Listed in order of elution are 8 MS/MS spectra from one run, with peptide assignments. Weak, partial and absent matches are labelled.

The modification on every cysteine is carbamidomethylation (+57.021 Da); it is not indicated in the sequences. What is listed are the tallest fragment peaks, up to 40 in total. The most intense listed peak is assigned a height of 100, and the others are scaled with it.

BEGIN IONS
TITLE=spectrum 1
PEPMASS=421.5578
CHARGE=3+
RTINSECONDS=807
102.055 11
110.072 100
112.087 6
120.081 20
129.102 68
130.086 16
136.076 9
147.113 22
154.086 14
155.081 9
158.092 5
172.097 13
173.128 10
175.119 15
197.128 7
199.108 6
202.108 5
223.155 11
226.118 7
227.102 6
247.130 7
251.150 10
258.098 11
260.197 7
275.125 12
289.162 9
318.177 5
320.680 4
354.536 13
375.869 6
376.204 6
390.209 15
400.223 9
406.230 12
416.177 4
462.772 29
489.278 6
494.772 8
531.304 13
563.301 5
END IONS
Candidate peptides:
1. HHLAGTAM[Oxidation]RPR | tentative, 55%
Neutral mass: 1261.652 Da
Identified fragments: imm. H 110.072; imm. R-NH3 112.087; y1-NH3 158.092; y1 175.119; a2 247.130; b2 275.125; y10^3+ 375.869; y10^3+ isotope 376.204; precursor-CH4SO^3+ 400.223; y9-CH4SO^2+ 462.772; y9^2+ 494.772; y10-CH4SO^2+ 531.304; y10^2+ 563.301

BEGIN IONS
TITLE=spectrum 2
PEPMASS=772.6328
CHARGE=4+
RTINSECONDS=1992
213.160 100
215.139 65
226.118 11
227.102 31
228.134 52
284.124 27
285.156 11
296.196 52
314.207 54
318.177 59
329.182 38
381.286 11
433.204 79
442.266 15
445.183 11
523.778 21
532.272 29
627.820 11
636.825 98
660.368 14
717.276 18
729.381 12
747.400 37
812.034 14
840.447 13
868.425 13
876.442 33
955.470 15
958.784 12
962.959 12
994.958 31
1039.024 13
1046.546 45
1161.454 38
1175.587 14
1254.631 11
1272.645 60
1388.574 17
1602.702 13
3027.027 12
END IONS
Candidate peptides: no confident match
Neutral mass: 3086.502 Da
Part of the spectrum fits: VLTLNLGYSHPVEM[Oxidation]EDPEGLESKVDGNK (4+), giving b2 213.160; b3 314.207; y3 318.177; y4 433.204; y5 532.272; y6 660.368; y7 747.400; y8 876.442; y10 1046.546; y11 1175.587; y12 1272.645

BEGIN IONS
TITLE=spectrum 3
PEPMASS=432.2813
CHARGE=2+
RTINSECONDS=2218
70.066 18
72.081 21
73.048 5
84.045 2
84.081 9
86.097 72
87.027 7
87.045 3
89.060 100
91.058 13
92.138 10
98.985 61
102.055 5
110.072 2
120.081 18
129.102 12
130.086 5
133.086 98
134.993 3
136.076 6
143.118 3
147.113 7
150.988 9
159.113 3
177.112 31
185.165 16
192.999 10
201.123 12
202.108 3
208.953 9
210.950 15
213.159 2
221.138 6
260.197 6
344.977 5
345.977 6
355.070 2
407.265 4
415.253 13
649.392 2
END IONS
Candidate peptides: unidentified
Neutral mass: 862.548 Da

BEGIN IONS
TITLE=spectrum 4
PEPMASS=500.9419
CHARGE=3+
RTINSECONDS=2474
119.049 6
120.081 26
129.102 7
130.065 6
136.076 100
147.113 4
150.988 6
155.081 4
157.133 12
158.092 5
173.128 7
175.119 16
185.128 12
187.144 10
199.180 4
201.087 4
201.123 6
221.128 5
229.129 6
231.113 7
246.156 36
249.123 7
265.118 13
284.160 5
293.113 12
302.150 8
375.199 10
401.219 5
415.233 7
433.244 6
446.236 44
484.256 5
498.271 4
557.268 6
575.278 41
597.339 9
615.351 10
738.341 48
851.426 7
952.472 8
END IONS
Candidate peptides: unknown
Neutral mass: 1499.804 Da

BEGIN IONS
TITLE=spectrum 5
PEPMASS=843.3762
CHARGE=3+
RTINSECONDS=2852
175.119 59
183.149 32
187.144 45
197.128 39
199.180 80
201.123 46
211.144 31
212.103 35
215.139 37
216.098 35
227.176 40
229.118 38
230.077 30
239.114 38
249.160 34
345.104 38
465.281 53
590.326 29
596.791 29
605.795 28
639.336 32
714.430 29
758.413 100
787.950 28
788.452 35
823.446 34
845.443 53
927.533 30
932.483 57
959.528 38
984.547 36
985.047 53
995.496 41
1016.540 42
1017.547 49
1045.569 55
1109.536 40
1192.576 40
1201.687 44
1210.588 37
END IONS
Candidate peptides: unassigned
Neutral mass: 2527.107 Da

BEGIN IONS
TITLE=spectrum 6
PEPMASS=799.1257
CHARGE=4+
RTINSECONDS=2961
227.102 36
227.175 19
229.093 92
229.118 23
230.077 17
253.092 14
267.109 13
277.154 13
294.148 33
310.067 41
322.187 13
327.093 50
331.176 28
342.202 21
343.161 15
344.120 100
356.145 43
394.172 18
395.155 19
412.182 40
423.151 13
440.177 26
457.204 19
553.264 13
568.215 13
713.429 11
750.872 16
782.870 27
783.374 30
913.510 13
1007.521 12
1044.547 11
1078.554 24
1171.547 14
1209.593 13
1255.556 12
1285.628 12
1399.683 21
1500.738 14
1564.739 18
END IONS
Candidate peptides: no reliable match
Neutral mass: 3192.474 Da

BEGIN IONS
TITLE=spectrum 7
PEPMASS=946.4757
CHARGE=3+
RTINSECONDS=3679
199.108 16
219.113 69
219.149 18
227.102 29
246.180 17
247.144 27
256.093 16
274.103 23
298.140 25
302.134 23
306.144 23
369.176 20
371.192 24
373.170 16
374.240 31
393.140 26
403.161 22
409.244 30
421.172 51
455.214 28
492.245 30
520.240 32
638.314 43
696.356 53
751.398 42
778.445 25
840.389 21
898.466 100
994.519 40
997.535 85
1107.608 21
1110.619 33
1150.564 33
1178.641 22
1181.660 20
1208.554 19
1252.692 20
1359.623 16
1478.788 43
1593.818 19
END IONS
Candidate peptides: none found
Neutral mass: 2836.405 Da

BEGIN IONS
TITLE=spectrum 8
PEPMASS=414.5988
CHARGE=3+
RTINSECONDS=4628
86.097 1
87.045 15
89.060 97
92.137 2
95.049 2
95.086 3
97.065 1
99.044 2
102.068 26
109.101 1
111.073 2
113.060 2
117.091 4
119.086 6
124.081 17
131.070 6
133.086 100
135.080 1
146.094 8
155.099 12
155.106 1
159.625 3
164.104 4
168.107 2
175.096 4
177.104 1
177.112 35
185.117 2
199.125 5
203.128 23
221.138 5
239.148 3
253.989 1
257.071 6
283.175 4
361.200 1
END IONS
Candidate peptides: not identified
Neutral mass: 1240.775 Da

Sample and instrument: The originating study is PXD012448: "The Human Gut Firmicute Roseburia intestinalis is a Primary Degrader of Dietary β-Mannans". Sample from Roseburia intestinalis L1-82. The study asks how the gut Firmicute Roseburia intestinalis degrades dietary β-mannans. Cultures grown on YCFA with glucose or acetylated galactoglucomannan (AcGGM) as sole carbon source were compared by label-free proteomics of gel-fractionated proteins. Mid-exponential cultures; bead-beating lysis, TCA precipitation, SDS-PAGE cut into five slices, in-gel tryptic digestion, C18 ZipTip desalting; nanoLC-MS/MS on Q Exactive; MaxQuant label-free quantification. Sample details: strain: L1-82; genome: PRJNA30005; medium: YCFA with 0.5% acetylated galactoglucomannan; time: mid-exponential phase. Enzyme: trypsin. MS instrument: Q Exactive | fragmentation: HCD.